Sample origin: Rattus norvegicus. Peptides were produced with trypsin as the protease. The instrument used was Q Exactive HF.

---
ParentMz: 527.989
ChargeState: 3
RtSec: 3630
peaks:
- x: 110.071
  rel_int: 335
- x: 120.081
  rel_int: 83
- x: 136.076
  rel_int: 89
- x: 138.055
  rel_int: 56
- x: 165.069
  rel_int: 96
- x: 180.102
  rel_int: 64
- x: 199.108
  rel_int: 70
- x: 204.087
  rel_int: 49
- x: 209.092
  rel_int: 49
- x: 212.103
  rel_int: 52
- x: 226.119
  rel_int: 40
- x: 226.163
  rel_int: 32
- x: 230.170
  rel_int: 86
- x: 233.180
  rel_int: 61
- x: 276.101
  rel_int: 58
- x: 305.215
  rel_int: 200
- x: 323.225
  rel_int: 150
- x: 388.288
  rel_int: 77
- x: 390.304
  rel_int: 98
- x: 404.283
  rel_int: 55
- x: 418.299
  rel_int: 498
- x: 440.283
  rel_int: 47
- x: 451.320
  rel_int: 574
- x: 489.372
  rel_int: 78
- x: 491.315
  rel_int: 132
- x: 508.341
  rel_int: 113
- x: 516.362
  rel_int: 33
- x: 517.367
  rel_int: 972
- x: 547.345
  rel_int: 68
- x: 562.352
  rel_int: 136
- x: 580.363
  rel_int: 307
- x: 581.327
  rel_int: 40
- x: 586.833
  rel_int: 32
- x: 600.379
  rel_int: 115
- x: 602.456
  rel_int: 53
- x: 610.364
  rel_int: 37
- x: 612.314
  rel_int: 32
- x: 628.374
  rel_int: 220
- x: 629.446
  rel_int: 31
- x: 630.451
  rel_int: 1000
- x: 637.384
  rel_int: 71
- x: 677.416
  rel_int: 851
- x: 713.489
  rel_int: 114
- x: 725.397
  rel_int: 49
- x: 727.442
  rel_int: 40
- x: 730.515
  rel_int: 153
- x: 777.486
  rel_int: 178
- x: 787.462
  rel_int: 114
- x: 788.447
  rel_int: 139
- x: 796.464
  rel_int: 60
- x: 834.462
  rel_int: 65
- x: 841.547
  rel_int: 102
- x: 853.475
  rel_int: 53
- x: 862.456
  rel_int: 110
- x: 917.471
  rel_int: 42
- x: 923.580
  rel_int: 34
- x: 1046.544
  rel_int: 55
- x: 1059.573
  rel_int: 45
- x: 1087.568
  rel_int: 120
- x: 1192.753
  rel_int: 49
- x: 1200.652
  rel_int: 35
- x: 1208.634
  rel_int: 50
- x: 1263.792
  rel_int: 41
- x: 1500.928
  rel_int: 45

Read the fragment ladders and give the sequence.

The precursor is at m/z 527.989, its charge is 3+, and its neutral mass is 1580.945 Da.

Reading from the C-terminal end, the y series starts at water plus a proton (19.018):
y1 451.320: +432.302 = K(+304.21)
y2 580.363: +129.043 = E
y3 677.416: +97.053 = P
End of the y ladder to MH+: 904.54 = unidentified residues

b ions: N-terminus first, starting mass one proton (1.007):
b1 418.299: +417.292 = L/I with the terminal +304.21
b2 517.367: +99.068 = V
b3 630.451: +113.084 = L/I
b4 777.486: +147.035 = M(+15.99)

Between the cleavages of b 777.486 and y 677.416, by the precursor mass: 128.06 = Q

It matches (+304.21)-LVLM(+15.99)QPEK(+304.21), which is 1580.946 Da by calculation. Telling L from I takes more than these masses.

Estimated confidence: very high, 99%
Identified fragments:
  226.12 int(QP)
  226.16 y1^2+
  276.10 int(M(+15.99)Q)
  305.22 intact tag
  390.30 a1
  418.30 b1
  451.32 y1
  489.37 a2
  517.37 b2
  562.35 y2-H2O
  580.36 y2
  602.46 a3
  630.45 b3
  677.42 y3
  713.49 b4-CH4SO
  777.49 b4
  787.46 y4-H2O
  788.45 y4-NH3
  841.55 b5-CH4SO